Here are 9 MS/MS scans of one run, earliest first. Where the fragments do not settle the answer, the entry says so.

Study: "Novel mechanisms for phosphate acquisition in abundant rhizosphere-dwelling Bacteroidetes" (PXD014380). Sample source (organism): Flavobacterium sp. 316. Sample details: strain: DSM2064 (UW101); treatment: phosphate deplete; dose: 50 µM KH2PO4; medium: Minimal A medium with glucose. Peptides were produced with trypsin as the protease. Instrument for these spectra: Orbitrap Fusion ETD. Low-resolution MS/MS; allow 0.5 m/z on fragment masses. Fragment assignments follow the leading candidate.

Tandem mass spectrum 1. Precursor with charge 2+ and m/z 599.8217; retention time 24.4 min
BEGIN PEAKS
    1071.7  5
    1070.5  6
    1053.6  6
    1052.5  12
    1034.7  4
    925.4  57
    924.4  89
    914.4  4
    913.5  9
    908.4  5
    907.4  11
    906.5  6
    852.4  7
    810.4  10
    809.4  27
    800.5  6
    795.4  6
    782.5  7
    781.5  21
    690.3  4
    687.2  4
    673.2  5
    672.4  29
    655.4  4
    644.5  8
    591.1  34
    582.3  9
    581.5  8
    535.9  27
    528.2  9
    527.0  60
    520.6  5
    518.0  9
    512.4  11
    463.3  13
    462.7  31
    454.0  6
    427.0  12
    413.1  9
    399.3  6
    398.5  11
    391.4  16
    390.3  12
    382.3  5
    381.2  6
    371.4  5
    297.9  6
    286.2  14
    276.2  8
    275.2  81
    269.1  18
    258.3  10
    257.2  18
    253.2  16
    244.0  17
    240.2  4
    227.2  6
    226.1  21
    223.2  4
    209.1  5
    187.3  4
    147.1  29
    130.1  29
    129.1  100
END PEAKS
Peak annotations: -
Sequence: not identified
Precursor neutral mass: 1197.629 Da

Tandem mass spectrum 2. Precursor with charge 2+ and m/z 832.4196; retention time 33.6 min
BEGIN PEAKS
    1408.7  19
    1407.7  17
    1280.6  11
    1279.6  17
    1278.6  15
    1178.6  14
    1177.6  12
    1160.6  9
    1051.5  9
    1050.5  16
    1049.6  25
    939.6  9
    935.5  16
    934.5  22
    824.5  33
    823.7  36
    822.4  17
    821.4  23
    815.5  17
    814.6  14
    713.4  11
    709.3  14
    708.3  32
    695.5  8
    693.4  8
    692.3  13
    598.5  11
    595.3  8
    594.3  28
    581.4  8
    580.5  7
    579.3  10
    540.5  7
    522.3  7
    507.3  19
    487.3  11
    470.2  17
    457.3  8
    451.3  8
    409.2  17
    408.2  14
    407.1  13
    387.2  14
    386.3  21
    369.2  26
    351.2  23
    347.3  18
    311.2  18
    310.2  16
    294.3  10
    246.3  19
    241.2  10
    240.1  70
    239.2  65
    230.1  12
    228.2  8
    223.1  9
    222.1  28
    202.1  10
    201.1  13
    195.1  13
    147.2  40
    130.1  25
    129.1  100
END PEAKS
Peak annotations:
ion	m/z
y1 +K	147.2
y2 +V	246.3
y3 +T	347.3
y4 +C(+57.02)	507.3
y5 +S	594.3
y6 +N	708.3
y7 +L	821.4
y8 +L	934.5
y9 +D	1049.6
y10 +Q	1177.6
y11 +T	1278.6
y12 +E	1407.7
b3 +NK(+14.02)E	386.3
b4 +T	487.3
y1-H2O	129.1
y2-H2O	228.2
y10-NH3	1160.6
y12-H2O++	695.5
b2-H2O	239.2
b2-NH3	240.1
b3-NH3	369.2
b4-NH3	470.2
b6-NH3	713.4
b8-NH3	939.6
a7	815.5
parent-H2O++	823.7
y5 13C	595.3
y6 13C	709.3
y8 13C	935.5
y9 13C	1050.5
Sequence: NK(+14.02)ETQDLLNSC(+57.02)TVK
Conf.: 85%
Error: -0.0 ppm; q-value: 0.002; Protein: Chemotaxis protein MotB (motB, A0A1G5FXW6); Precursor neutral mass: 1662.825 Da

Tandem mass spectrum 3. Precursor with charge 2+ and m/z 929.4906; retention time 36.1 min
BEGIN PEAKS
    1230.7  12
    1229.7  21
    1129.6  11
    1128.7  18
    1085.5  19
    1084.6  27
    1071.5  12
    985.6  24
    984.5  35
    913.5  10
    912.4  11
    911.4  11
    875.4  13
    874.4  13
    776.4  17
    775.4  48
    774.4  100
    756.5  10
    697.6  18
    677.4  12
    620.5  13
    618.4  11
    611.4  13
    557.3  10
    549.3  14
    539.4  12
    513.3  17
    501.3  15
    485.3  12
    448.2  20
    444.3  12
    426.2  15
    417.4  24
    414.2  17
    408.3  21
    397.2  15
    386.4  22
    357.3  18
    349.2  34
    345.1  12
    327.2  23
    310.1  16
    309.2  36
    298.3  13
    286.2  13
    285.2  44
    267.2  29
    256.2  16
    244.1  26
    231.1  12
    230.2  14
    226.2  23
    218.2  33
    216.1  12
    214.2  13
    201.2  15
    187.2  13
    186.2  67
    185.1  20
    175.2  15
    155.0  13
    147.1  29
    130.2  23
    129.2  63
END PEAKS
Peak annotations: -
Sequence: not identified
Precursor neutral mass: 1856.967 Da

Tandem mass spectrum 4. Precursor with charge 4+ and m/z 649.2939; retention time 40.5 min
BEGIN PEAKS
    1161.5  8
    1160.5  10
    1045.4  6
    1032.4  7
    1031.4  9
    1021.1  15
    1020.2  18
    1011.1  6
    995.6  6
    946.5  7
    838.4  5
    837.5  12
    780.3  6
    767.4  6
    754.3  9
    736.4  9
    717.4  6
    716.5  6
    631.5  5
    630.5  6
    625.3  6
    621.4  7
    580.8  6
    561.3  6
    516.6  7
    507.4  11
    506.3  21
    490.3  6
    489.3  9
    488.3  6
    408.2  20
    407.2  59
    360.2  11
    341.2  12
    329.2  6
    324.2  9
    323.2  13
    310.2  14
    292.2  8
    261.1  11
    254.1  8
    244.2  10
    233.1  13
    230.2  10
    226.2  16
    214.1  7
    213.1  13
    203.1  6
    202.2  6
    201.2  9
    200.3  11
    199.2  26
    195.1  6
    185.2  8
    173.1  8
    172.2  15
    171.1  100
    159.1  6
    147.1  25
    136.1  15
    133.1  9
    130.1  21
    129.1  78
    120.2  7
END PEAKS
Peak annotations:
ion	m/z
y1 +K	147.1
y2 +Y	310.2
y3 +P	407.2
y4 +V	506.3
y5 +N(+0.98)	621.4
y6 +D	736.4
y7 +T	837.5
y9 +GH	1031.4
y10 +E	1160.5
y11++ +V	630.5
y17++	1020.2
b2 +VV	199.2
y1-H2O	129.1
y2-H2O	292.2
y4-H2O	488.3
y4-NH3	489.3
y17-H2O++	1011.1
a2	171.1
imm(F)	120.2
imm(Y)	136.1
y3 13C	408.2
y7 13C	838.4
y9 13C	1032.4
y10 13C	1161.5
Sequence: VVNDKPDFEC(+57.02)MVEGHTDN(+0.98)VPYK
Conf.: 95%
Error: +0.0 ppm; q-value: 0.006; Protein: Chemotaxis protein MotB (motB, A0A1G5FXW6); Precursor neutral mass: 2593.146 Da

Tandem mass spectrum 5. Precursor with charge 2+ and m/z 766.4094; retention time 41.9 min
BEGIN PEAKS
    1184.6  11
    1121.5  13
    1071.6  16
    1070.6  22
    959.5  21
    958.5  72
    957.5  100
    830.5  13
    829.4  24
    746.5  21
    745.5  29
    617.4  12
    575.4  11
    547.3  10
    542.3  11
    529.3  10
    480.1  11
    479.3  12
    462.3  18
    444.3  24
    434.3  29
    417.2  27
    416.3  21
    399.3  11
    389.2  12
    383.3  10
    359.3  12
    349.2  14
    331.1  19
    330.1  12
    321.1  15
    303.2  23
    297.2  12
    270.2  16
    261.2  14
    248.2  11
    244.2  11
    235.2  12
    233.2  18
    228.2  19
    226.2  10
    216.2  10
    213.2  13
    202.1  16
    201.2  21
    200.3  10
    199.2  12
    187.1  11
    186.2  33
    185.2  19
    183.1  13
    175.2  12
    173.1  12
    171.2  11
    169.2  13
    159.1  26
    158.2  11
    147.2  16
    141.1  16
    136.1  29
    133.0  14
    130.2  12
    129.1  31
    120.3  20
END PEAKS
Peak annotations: -
Sequence: unidentified
Precursor neutral mass: 1530.804 Da

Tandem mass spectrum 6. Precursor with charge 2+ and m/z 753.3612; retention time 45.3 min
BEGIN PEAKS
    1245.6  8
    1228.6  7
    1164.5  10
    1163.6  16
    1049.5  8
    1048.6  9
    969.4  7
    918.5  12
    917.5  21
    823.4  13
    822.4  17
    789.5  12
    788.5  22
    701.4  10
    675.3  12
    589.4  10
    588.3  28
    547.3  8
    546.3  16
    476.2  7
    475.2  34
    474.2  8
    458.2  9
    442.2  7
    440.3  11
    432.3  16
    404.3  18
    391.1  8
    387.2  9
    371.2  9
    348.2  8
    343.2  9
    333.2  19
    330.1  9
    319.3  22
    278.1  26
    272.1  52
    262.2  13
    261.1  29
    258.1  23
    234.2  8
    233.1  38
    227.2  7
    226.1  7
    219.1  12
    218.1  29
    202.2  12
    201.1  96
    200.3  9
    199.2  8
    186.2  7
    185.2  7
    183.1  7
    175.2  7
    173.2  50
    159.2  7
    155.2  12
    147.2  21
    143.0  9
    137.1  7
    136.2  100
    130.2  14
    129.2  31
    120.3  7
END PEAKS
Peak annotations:
ion	m/z
y1 +K	147.2
y2 +A	218.1
y3 +D	333.2
y4 +A	404.3
y5 +A	475.2
y6 +L	588.3
y7 +I	701.4
y8 +S	788.5
y9 +Q(+0.98)	917.5
y10 +M	1048.6
y11 +D	1163.6
b2 +AE	201.1
b3 +A	272.1
b4 +A	343.2
b5 +D	458.2
y1-H2O	129.2
y4-NH3	387.2
b2-H2O	183.1
b5-H2O	440.3
a2	173.2
y5 13C	476.2
y6 13C	589.4
y8 13C	789.5
y11 13C	1164.5
Sequence: AEAADMQ(+0.98)SILAADAK
Conf.: 98%
Error: -0.1 ppm; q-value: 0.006; Precursor neutral mass: 1504.708 Da

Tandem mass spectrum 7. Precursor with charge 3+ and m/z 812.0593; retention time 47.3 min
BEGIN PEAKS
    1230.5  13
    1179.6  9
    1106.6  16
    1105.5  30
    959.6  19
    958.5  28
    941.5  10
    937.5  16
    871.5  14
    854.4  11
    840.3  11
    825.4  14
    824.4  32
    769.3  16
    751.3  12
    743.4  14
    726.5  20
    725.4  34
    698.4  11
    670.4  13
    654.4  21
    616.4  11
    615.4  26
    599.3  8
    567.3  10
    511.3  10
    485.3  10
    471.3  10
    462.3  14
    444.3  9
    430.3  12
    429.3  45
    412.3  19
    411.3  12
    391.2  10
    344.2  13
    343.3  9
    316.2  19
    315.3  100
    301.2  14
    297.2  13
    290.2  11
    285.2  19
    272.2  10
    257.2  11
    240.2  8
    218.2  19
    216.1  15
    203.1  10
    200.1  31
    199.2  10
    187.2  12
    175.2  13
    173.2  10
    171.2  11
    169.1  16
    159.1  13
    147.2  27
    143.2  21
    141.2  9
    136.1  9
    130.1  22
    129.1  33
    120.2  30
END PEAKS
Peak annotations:
ion	m/z
y1 +K	147.2
y2 +A	218.2
y3 +P	315.3
y4 +N	429.3
y5 +W	615.4
y6 +Q	743.4
y7 +Q	871.5
y8 +S	958.5
y9 +F	1105.5
b2 +AA	143.2
b3 +G	200.1
y1-H2O	129.1
y3-H2O	297.2
y4-H2O	411.3
y4-NH3	412.3
y6-H2O	725.4
y8-NH3	941.5
a4	285.2
a6	471.3
imm(F)	120.2
imm(W)	159.1
y4 13C	430.3
y5 13C	616.4
y8 13C	959.6
y9 13C	1106.6
Sequence: AAGLADQ(+0.98)GVATSADVFSQQWNPAK as its M+1 isotope
Conf.: 80%
Other possibilities: AAGLADQGVATSADVFSQQWNPAK as its M+2 isotope 10%
A deamidated peptide is hard to tell from a heavier isotope of the unmodified one.
Precursor neutral mass: 2433.156 Da (M+1 peak)

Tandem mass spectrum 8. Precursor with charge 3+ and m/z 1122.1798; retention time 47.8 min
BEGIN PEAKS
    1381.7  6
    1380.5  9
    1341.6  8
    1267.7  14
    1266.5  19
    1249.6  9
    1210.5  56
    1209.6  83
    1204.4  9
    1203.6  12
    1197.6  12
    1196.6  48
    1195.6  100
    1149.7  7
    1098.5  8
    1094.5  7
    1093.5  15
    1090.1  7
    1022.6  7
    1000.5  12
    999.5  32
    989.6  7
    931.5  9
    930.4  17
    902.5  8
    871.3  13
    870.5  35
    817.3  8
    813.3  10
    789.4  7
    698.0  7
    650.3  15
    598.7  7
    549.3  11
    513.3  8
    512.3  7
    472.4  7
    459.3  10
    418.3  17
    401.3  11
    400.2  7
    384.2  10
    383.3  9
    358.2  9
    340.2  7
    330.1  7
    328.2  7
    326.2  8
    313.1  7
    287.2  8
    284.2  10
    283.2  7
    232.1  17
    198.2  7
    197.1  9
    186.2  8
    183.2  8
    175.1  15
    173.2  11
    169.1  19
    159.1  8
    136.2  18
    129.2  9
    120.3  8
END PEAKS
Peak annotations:
ion	m/z
y1 +R	175.1
y2 +G	232.1
y3 +W	418.3
y4 +M	549.3
y5 +T	650.3
y6 +Y	813.3
y7 +G	870.5
y8 +E	999.5
y9 +V	1098.5
y10 +P	1195.6
y11 +A	1266.5
y12 +N	1380.5
b8	817.3
b9 +I	930.4
b10 +Y	1093.5
b12 +FT	1341.6
y3-NH3	401.3
y11-NH3	1249.6
imm(Y)	136.2
imm(W)	159.1
y7 13C	871.3
b9 13C	931.5
y8 13C	1000.5
b10 13C	1094.5
y10 13C	1196.6
y11 13C	1267.7
y12 13C	1381.7
Sequence: GSASNN(+0.98)REIYFTATGQATNNAPVEGYTMWGR
Conf.: 55%
Other possibilities: GSASN(+0.98)NREIYFTATGQATNNAPVEGYTMWGR 40%
The peaks do not settle the modification site.
Precursor neutral mass: 3363.518 Da

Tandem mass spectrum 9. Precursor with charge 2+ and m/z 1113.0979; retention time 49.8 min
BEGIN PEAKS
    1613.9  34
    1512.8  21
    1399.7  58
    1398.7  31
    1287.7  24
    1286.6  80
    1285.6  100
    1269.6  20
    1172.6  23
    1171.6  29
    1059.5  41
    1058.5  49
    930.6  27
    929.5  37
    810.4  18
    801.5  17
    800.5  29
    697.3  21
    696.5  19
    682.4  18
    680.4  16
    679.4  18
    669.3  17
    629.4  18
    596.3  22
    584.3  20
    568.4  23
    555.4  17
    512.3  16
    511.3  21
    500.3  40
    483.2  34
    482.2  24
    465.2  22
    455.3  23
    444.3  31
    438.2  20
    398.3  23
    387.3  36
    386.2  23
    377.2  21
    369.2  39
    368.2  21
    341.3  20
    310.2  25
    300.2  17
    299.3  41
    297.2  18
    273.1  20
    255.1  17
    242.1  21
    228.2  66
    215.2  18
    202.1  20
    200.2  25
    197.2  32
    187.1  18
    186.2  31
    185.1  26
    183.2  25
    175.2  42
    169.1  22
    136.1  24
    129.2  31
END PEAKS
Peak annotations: -
Sequence: unknown
Precursor neutral mass: 2224.181 Da